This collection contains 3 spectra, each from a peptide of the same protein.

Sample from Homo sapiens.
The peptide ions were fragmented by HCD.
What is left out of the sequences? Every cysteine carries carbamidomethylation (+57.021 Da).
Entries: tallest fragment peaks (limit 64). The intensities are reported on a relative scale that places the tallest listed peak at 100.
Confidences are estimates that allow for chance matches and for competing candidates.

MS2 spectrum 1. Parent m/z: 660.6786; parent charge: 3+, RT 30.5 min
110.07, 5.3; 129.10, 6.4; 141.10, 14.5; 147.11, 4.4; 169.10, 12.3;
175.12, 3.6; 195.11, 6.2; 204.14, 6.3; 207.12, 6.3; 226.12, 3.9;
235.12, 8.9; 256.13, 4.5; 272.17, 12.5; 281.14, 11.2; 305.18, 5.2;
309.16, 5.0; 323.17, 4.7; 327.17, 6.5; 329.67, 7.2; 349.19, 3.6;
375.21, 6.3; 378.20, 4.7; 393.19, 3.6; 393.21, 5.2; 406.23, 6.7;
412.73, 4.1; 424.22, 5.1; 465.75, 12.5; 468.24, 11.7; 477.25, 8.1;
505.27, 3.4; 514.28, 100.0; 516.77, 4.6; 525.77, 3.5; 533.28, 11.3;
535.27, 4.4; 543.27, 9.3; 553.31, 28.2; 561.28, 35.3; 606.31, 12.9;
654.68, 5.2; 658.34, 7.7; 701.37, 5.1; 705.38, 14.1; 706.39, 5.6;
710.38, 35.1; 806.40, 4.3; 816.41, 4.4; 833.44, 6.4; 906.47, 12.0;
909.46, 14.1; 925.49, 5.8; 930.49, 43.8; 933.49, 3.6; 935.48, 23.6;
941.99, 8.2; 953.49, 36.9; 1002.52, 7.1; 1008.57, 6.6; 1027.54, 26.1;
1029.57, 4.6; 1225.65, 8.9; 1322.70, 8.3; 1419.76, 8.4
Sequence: PASAPHPPPTPPQVAETTGK, 99%
Identified fragments:
110.07, 5.3 = immonium H; 129.10, 6.4 = y1-18; 141.10, 14.5 = a2; 147.11, 4.4 = y1; 169.10, 12.3 = b2;
175.12, 3.6 = unassigned; 195.11, 6.2 = internal-PP; 204.14, 6.3 = y2; 207.12, 6.3 = internal-PH-28; 226.12, 3.9 = internal-PQ;
235.12, 8.9 = internal-PH; 256.13, 4.5 = b3; 272.17, 12.5 = unassigned; 281.14, 11.2 = b6^2; 305.18, 5.2 = y3;
309.16, 5.0 = b4-18; 323.17, 4.7 = internal-PPQ; 327.17, 6.5 = b4; 329.67, 7.2 = b7^2; 349.19, 3.6 = unassigned;
375.21, 6.3 = unassigned; 378.20, 4.7 = b8^2; 393.19, 3.6 = unassigned; 393.21, 5.2 = internal-PPPT; 406.23, 6.7 = y4;
412.73, 4.1 = unassigned; 424.22, 5.1 = b5; 465.75, 12.5 = y9^2; 468.24, 11.7 = b10-18^2; 477.25, 8.1 = b10^2;
505.27, 3.4 = y10-18^2; 514.28, 100.0 = y10^2; 516.77, 4.6 = b11-18^2; 525.77, 3.5 = b11^2; 533.28, 11.3 = a6;
535.27, 4.4 = y5; 543.27, 9.3 = b6-18; 553.31, 28.2 = unassigned; 561.28, 35.3 = b6; 606.31, 12.9 = y6;
654.68, 5.2 = prec-18^3; 658.34, 7.7 = b7; 701.37, 5.1 = y14-18^2; 705.38, 14.1 = y7; 706.39, 5.6 = unassigned;
710.38, 35.1 = y14^2; 806.40, 4.3 = unassigned; 816.41, 4.4 = y8-17; 833.44, 6.4 = y8; 906.47, 12.0 = y18^2;
909.46, 14.1 = unassigned; 925.49, 5.8 = a10; 930.49, 43.8 = y9; 933.49, 3.6 = y19-17^2; 935.48, 23.6 = b10-18;
941.99, 8.2 = y19^2; 953.49, 36.9 = b10; 1002.52, 7.1 = unassigned; 1008.57, 6.6 = unassigned; 1027.54, 26.1 = y10;
1029.57, 4.6 = unassigned; 1225.65, 8.9 = y12; 1322.70, 8.3 = y13; 1419.76, 8.4 = y14

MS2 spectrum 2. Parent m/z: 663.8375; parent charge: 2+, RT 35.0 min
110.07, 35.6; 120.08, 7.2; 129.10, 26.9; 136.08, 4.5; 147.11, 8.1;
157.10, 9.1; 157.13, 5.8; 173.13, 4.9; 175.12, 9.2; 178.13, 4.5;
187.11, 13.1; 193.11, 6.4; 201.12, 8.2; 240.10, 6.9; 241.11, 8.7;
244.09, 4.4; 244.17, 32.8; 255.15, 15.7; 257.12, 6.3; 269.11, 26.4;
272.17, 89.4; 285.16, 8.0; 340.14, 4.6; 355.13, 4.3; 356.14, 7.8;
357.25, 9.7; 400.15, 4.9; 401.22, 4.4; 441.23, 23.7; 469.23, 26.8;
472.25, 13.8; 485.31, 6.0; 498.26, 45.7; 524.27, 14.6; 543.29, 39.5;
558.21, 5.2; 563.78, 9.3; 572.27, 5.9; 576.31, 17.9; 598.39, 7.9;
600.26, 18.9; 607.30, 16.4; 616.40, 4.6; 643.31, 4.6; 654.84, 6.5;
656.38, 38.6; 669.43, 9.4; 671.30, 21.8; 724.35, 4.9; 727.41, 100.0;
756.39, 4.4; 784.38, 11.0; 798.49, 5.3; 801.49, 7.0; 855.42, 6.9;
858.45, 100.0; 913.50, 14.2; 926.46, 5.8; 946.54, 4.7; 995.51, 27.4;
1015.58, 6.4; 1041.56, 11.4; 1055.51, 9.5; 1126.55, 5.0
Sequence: LSMHMAIAAEPR, 99%
Identified fragments:
110.07, 35.6 = immonium H; 120.08, 7.2 = unassigned; 129.10, 26.9 = unassigned; 136.08, 4.5 = unassigned; 147.11, 8.1 = unassigned;
157.10, 9.1 = unassigned; 157.13, 5.8 = unassigned; 173.13, 4.9 = a2; 175.12, 9.2 = y1; 178.13, 4.5 = unassigned;
187.11, 13.1 = unassigned; 193.11, 6.4 = unassigned; 201.12, 8.2 = b2; 240.10, 6.9 = unassigned; 241.11, 8.7 = internal-MH-28;
244.09, 4.4 = unassigned; 244.17, 32.8 = unassigned; 255.15, 15.7 = y2-17; 257.12, 6.3 = unassigned; 269.11, 26.4 = internal-MH;
272.17, 89.4 = y2; 285.16, 8.0 = unassigned; 340.14, 4.6 = internal-HMA; 355.13, 4.3 = unassigned; 356.14, 7.8 = internal-SMH;
357.25, 9.7 = unassigned; 400.15, 4.9 = internal-MHM; 401.22, 4.4 = y3; 441.23, 23.7 = a4; 469.23, 26.8 = b4;
472.25, 13.8 = y4; 485.31, 6.0 = unassigned; 498.26, 45.7 = y9^2; 524.27, 14.6 = unassigned; 543.29, 39.5 = y5;
558.21, 5.2 = unassigned; 563.78, 9.3 = y10^2; 572.27, 5.9 = a5; 576.31, 17.9 = unassigned; 598.39, 7.9 = unassigned;
600.26, 18.9 = b5; 607.30, 16.4 = y11^2; 616.40, 4.6 = unassigned; 643.31, 4.6 = a6; 654.84, 6.5 = prec-18^2;
656.38, 38.6 = y6; 669.43, 9.4 = unassigned; 671.30, 21.8 = b6; 724.35, 4.9 = unassigned; 727.41, 100.0 = y7;
756.39, 4.4 = a7; 784.38, 11.0 = b7; 798.49, 5.3 = unassigned; 801.49, 7.0 = unassigned; 855.42, 6.9 = b8;
858.45, 100.0 = y8; 913.50, 14.2 = unassigned; 926.46, 5.8 = b9; 946.54, 4.7 = unassigned; 995.51, 27.4 = y9;
1015.58, 6.4 = unassigned; 1041.56, 11.4 = unassigned; 1055.51, 9.5 = b10; 1126.55, 5.0 = y10

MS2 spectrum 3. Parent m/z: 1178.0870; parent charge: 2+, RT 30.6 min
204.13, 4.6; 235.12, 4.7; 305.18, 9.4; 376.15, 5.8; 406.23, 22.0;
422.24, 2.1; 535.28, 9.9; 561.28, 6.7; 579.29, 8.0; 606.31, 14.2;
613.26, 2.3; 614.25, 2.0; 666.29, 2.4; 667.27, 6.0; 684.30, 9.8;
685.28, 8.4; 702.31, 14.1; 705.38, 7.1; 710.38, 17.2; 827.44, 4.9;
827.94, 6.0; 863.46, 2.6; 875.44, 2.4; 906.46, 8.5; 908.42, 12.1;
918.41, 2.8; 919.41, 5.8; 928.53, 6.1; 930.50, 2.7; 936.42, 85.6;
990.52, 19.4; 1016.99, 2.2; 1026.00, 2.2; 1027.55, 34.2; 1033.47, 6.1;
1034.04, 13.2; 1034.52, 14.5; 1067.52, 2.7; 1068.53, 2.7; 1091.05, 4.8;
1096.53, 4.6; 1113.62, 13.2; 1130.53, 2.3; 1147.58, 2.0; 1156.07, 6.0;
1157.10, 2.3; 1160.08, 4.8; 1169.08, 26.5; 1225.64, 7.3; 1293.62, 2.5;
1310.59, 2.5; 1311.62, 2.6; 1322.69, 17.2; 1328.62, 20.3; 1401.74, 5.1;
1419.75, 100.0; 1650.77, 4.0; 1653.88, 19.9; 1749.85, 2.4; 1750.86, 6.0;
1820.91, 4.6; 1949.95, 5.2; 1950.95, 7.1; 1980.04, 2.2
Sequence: SSNSPASAPHPPPTPPQVAETTGK, 99%
Identified fragments:
204.13, 4.6 = y2; 235.12, 4.7 = internal-PH; 305.18, 9.4 = y3; 376.15, 5.8 = b4; 406.23, 22.0 = y4;
422.24, 2.1 = internal-PPQV; 535.28, 9.9 = y5; 561.28, 6.7 = internal-PASAPH; 579.29, 8.0 = unassigned; 606.31, 14.2 = y6;
613.26, 2.3 = b7-18; 614.25, 2.0 = b7-17; 666.29, 2.4 = unassigned; 667.27, 6.0 = unassigned; 684.30, 9.8 = b8-18;
685.28, 8.4 = b8-17; 702.31, 14.1 = b8; 705.38, 7.1 = y7; 710.38, 17.2 = y14^2; 827.44, 4.9 = y16^2;
827.94, 6.0 = y16^2 iso1; 863.46, 2.6 = unassigned; 875.44, 2.4 = b18^2; 906.46, 8.5 = y18^2; 908.42, 12.1 = a10;
918.41, 2.8 = b10-18; 919.41, 5.8 = b10-17; 928.53, 6.1 = unassigned; 930.50, 2.7 = y9; 936.42, 85.6 = b10;
990.52, 19.4 = y20^2; 1016.99, 2.2 = b21-18^2; 1026.00, 2.2 = b21^2; 1027.55, 34.2 = y10; 1033.47, 6.1 = b11;
1034.04, 13.2 = y21^2; 1034.52, 14.5 = unassigned; 1067.52, 2.7 = b22-18^2; 1068.53, 2.7 = unassigned; 1091.05, 4.8 = y22^2;
1096.53, 4.6 = b23-17^2; 1113.62, 13.2 = unassigned; 1130.53, 2.3 = b12; 1147.58, 2.0 = unassigned; 1156.07, 6.0 = unassigned;
1157.10, 2.3 = unassigned; 1160.08, 4.8 = unassigned; 1169.08, 26.5 = prec-18^2; 1225.64, 7.3 = y12; 1293.62, 2.5 = unassigned;
1310.59, 2.5 = unassigned; 1311.62, 2.6 = unassigned; 1322.69, 17.2 = y13; 1328.62, 20.3 = b14; 1401.74, 5.1 = y14-18;
1419.75, 100.0 = y14; 1650.77, 4.0 = b17; 1653.88, 19.9 = y16; 1749.85, 2.4 = b18; 1750.86, 6.0 = unassigned;
1820.91, 4.6 = b19; 1949.95, 5.2 = b20; 1950.95, 7.1 = b20 iso1; 1980.04, 2.2 = y20

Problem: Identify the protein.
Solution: Cyclin-J-like protein (CCNJL, Q8IV13).

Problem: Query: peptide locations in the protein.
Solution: SSNSPASAPHPPPTPPQVAETTGK (120-143), PASAPHPPPTPPQVAETTGK (124-143), LSMHMAIAAEPR (399-410).

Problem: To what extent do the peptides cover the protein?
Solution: covered=36; length=435 residues; coverage=8%